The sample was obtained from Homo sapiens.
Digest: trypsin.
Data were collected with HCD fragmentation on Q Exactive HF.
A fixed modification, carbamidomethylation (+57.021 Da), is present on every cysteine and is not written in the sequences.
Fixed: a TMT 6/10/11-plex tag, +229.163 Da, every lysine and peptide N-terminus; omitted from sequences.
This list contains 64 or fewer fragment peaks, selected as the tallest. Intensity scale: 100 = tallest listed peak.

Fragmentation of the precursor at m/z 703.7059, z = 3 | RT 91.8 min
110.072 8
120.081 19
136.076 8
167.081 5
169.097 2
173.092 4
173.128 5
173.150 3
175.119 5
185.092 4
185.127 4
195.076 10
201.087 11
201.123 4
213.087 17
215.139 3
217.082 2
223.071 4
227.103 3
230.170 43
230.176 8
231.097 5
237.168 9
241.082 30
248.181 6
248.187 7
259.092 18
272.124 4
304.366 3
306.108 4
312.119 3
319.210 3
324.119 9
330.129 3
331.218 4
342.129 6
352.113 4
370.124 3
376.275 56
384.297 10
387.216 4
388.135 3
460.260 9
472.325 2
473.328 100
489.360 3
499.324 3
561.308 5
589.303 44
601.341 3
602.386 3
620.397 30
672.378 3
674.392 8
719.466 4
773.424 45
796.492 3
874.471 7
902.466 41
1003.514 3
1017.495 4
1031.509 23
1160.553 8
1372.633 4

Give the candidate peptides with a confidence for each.
TEEIAEEEETVFPK
Match confidence: 0.99

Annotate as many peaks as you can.
376.275 = y1 | 473.328 = y2 | 237.168 = y2^2+ | 620.397 = y3 | 719.466 = y4 | 331.218 = b1 | 460.260 = b2 | 589.303 = b3 | 773.424 = b5 | 902.466 = b6 | 1031.509 = b7 | 1160.553 = b8 | 602.386 = y3-H2O | 1372.633 = b10-H2O | 561.308 = a3 | 874.471 = a6 | 1003.514 = a7 | 173.092 = internal AE-CO | 173.128 = internal TV-CO | 185.127 = internal IA | 201.087 = internal AE | 201.123 = internal TV | 213.087 = internal ET-H2O | 231.097 = internal ET | 241.082 = internal EE-H2O | 259.092 = internal EE | 312.119 = internal AEE-H2O | 330.129 = internal AEE | 370.124 = internal EEE-H2O | 388.135 = internal EEE | 120.081 = imm(F) | 230.170 = intact tag

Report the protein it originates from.
Nucleolar RNA helicase 2 (DDX21, Q9NR30), residues 41 to 54.

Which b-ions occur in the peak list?
b1, b2, b3, b5, b6, b7 and b8.

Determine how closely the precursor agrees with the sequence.
The calculated value is m/z 703.7050, and the resulting error is +1.3 ppm.